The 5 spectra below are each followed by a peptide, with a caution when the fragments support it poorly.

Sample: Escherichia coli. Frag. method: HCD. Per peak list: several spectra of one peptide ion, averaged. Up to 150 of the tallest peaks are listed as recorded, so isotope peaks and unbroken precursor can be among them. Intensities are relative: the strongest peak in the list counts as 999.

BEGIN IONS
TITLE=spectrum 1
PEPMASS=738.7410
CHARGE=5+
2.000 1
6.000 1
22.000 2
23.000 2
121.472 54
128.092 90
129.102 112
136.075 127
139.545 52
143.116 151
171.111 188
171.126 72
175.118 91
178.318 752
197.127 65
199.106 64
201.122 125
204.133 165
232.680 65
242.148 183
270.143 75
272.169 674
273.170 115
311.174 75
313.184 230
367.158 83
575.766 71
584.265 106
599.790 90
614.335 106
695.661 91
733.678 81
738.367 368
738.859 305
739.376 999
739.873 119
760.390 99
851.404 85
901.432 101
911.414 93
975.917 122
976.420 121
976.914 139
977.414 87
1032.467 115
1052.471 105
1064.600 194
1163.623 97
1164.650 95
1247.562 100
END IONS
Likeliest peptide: TPEGQAPEEIIM[Oxidation]DQHEEIEAVEPEASAEQVDPR
Probability: 0.90
Modified residues: oxidation on M12 | Molecular formula: C154H241N41O62S | Bonds covered: 11 of 32
Peak assignments: 171.111 (a2), 175.118 (y1), 199.106 (b2), 272.169 (y2), 273.170 (y2 13C), 367.158 (b4-H2O), 584.265 (b6), 599.790 (y11²⁺), 614.335 (y5), 901.432 (y8), 911.414 (b16²⁺), 975.917 (b17²⁺), 976.420 (b17²⁺ 13C), 976.914 (b17²⁺ 13C2), 977.414 (b17²⁺ 13C3), 1032.467 (b18²⁺), 1052.471 (b10)

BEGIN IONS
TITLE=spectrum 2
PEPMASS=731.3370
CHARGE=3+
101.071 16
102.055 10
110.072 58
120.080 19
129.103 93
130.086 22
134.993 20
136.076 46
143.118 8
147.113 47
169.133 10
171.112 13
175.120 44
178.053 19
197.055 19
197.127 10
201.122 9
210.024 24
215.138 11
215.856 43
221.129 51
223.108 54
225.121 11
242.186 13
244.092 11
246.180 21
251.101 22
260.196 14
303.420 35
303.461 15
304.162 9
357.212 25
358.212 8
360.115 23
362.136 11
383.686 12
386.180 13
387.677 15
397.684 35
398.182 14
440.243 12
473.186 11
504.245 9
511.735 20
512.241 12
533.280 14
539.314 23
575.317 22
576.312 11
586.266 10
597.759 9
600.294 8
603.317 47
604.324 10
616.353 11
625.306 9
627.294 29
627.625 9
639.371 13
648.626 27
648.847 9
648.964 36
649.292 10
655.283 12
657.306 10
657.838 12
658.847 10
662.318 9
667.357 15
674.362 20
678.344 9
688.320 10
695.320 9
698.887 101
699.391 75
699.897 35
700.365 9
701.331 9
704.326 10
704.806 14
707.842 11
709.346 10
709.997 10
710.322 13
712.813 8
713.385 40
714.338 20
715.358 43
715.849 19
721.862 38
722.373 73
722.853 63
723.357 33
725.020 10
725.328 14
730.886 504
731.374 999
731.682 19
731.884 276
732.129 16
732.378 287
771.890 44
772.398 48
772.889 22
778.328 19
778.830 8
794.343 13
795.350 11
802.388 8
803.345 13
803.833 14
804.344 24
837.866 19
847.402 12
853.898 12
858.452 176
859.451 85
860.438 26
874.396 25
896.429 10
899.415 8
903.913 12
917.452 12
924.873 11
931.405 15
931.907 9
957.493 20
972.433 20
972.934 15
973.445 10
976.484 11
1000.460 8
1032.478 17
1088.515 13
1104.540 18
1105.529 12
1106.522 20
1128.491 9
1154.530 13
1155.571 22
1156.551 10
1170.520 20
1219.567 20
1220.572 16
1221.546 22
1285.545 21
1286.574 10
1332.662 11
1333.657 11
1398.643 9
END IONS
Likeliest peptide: TFHEAAHLN[Deamidated]GDVDM[Oxidation]YEVVK
Probability: 0.99
Modified residues: deamidation on N9 and oxidation on M14 | Molecular formula: C96H142N24O33S | Bonds covered: 13 of 18
Peak assignments: 102.055 (imm E), 110.072 (imm H), 120.080 (imm F), 129.103 (y1-H2O), 130.086 (y1-NH3), 136.076 (imm Y), 147.113 (y1), 221.129 (a2), 246.180 (y2), 383.686 (y6-H2O²⁺), 386.180 (b3), 397.684 (b7²⁺), 398.182 (b7²⁺ 13C), 511.735 (b9²⁺), 512.241 (b9²⁺ 13C), 586.266 (b5), 597.759 (b11²⁺), 648.626 (y17³⁺), 648.964 (y17³⁺ 13C), 649.292 (y17³⁺ 13C2), 657.306 (b6), 704.806 (b13²⁺), 709.997 (parent-CH4SO³⁺), 710.322 (parent-CH4SO³⁺ 13C), 725.328 (parent-H2O³⁺), 778.328 (b14²⁺), 778.830 (b14²⁺ 13C), 794.343 (b7), 795.350 (b7 13C), 899.415 (y7), 903.913 (y16²⁺), 972.433 (y17²⁺), 972.934 (y17²⁺ 13C), 973.445 (y17²⁺ 13C2), 1106.522 (y10-CH4SO), 1170.520 (y10), 1221.546 (y11-CH4SO), 1285.545 (y11), 1398.643 (y12)

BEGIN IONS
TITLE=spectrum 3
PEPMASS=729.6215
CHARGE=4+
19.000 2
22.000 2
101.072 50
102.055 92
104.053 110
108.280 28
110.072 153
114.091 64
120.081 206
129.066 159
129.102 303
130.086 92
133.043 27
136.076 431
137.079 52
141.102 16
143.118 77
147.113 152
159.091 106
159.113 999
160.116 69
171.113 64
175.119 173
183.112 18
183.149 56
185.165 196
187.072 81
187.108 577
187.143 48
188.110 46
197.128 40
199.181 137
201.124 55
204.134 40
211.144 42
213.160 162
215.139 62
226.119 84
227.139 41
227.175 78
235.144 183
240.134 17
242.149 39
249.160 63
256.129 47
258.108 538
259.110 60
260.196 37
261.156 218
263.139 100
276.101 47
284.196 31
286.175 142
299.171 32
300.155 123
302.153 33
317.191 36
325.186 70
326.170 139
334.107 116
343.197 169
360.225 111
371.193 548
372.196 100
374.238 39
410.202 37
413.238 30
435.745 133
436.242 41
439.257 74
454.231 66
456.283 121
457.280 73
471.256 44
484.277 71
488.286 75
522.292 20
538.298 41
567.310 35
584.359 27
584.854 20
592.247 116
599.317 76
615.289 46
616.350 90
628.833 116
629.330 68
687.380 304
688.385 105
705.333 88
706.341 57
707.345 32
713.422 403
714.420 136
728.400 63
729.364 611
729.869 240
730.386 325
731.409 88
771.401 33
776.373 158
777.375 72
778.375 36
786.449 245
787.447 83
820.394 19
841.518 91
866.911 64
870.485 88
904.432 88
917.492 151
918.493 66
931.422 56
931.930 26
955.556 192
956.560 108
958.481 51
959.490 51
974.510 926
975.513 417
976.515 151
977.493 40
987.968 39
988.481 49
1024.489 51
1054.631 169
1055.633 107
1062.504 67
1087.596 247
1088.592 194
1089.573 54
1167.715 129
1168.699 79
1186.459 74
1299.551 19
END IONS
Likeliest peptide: SVVYIC[Carbamidomethyl]EHN[Deamidated]TN[Deamidated]GAMGIIVNKPLENLK
Probability: 0.90
Modified residues: carbamidomethylation on C6, deamidation on N9 and deamidation on N11 | Molecular formula: C127H207N33O41S2 | Bonds covered: 10 of 25
Peak assignments: 102.055 (imm E), 104.053 (imm M), 110.072 (imm H), 129.102 (y1-H2O), 130.086 (y1-NH3), 133.043 (imm C(cam)), 136.076 (imm Y), 137.079 (imm Y 13C), 147.113 (y1), 159.113 (a2), 160.116 (a2 13C), 187.108 (b2), 188.110 (b2 13C), 260.196 (y2), 284.196 (internal GII), 286.175 (b3), 302.153 (internal MGI), 374.238 (y3), 454.231 (internal PLEN), 567.310 (internal PLENL), 584.359 (y10²⁺), 584.854 (y10²⁺ 13C), 713.422 (y6), 714.420 (y6 13C), 841.518 (y7), 931.422 (b17²⁺), 931.930 (b17²⁺ 13C), 955.556 (y8), 956.560 (y8 13C), 1054.631 (y9), 1055.633 (y9 13C), 1167.715 (y10), 1168.699 (y10 13C)

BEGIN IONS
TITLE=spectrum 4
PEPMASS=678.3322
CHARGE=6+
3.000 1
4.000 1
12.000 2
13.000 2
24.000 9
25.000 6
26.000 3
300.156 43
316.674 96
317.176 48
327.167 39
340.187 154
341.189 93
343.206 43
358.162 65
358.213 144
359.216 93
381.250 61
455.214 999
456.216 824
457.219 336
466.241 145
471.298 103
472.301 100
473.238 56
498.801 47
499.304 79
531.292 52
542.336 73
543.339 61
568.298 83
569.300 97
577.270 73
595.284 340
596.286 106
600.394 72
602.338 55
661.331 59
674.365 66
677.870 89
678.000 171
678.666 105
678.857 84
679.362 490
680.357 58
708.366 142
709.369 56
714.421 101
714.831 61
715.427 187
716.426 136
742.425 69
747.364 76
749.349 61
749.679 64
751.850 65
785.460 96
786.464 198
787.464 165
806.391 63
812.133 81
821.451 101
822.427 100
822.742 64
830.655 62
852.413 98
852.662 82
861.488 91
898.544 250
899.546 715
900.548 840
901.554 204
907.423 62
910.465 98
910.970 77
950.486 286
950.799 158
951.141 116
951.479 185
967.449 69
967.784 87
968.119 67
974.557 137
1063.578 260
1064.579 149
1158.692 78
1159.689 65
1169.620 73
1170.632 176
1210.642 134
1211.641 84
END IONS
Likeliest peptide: TDKPAFSFQGHPEASPGPHDAAPLFDHFIELIEQYR
Probability: 0.90
Modified residues: none | Molecular formula: C187H266N48O55 | Bonds covered: 11 of 35
Peak assignments: 327.167 (b3-H2O), 358.213 (internal PLF), 466.241 (y3), 473.238 (internal PLFD), 577.270 (y4-H2O), 595.284 (y4), 596.286 (y4 13C), 674.365 (y10²⁺), 708.366 (y5), 709.369 (y5 13C), 747.364 (b7), 749.349 (b22³⁺), 749.679 (b22³⁺ 13C), 821.451 (y6), 822.427 (y21³⁺), 910.465 (y14²⁺), 910.970 (y14²⁺ 13C), 950.486 (y7), 951.479 (y7 13C), 1063.578 (y8), 1064.579 (y8 13C), 1210.642 (y9), 1211.641 (y9 13C)

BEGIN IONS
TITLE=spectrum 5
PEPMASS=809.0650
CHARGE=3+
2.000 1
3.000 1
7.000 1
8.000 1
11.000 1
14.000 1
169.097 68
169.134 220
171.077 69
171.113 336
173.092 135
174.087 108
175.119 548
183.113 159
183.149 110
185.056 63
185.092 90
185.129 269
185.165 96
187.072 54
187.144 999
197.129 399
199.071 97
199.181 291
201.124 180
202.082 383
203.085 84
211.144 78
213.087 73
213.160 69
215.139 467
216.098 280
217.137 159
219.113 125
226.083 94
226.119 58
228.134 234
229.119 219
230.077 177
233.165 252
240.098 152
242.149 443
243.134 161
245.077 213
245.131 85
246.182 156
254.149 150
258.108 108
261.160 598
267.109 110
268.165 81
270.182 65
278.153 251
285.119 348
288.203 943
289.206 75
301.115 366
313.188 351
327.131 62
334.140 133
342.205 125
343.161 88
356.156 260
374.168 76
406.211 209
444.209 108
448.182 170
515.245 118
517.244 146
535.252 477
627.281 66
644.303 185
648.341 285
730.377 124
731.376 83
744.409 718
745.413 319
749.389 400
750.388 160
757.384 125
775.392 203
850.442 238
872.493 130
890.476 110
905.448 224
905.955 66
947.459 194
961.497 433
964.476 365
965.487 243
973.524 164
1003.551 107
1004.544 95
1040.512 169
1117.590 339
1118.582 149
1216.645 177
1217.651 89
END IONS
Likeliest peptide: TLNDAFIILDESQN[Deamidated]TTIEQMK
Probability: 0.80
Alternatives: TLNDAFIILDESQ[Deamidated]NTTIEQMK - 0.15
These differ only in where the modification sits.
Peak assignments for the first candidate: 187.144 (a2), 197.129 (b2-H2O), 215.139 (b2), 278.153 (y2), 301.115 (internal NDA), 334.140 (internal DAF), 342.205 (internal ILD), 343.161 (internal LND), 406.211 (y3), 444.209 (b4), 448.182 (internal NDAF), 515.245 (b5), 517.244 (y4-H2O), 535.252 (y4), 644.303 (b6-H2O), 648.341 (y5), 749.389 (y6), 750.388 (y6 13C), 757.384 (b7-H2O), 775.392 (b7), 850.442 (y7), 947.459 (y8-H2O)